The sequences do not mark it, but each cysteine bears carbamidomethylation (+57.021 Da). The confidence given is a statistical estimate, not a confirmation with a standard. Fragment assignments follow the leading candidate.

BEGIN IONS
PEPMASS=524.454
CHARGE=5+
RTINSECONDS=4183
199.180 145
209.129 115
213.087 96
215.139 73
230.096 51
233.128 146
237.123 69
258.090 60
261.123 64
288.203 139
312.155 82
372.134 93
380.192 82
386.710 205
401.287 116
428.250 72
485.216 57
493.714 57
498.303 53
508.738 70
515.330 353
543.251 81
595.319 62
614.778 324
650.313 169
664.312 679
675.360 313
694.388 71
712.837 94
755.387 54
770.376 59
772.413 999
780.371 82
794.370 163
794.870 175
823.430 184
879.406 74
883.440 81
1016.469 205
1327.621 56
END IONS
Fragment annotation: y(2) (288.203) | y(3) (401.287) | y(4) (515.330) | y(5) (675.360) | y(6) (772.413) | y(6)^2 (386.710) | b(3) (380.192) | b(4) (543.251) | b(7) (879.406) | b(8) (1016.469) | b(8)^2 (508.738) | b(10)^2 (614.778) | b(11) (1327.621) | b(11)^2 (664.312) | b(12)^2 (712.837) | b(13)^2 (794.370) | y(4)-NH3 (498.303) | y(6)-NH3 (755.387) | y(7)-NH3 (883.440) | a(2) (215.139) | PD internal (213.087) | PC-CO internal (230.096) | PY-CO internal (233.128) | PC internal (258.090) | PY internal (261.123) | PDV internal (312.155) | PCN internal (372.134) | PCNL internal (485.216) | b(13)^2 iso1 (794.870)
Leading candidate: LEHYHQAHPDVPYMQPCNLLR
Confidence in the match: very strong
Modifications: only the fixed ones; Formula: C116H172N34O32S2; Monoisotopic mass: 2617.2318 Da; Bond coverage: 13 of 20; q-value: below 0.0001; Neutral mass: 2617.234 Da; Order taken from the database: L1-H3, H5-A7, P9-D10, M14-Q15, L20-R21

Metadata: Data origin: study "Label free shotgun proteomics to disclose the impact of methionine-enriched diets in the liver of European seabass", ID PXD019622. The sample was taken from Dicentrarchus labrax. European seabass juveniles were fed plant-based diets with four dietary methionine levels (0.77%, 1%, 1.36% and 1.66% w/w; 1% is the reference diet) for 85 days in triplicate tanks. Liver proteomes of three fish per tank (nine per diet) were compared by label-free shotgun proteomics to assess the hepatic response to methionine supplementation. Experimental condition: material: liver; time: 85 days of feeding. Digested with trypsin. Mass spectrometer used: Q Exactive.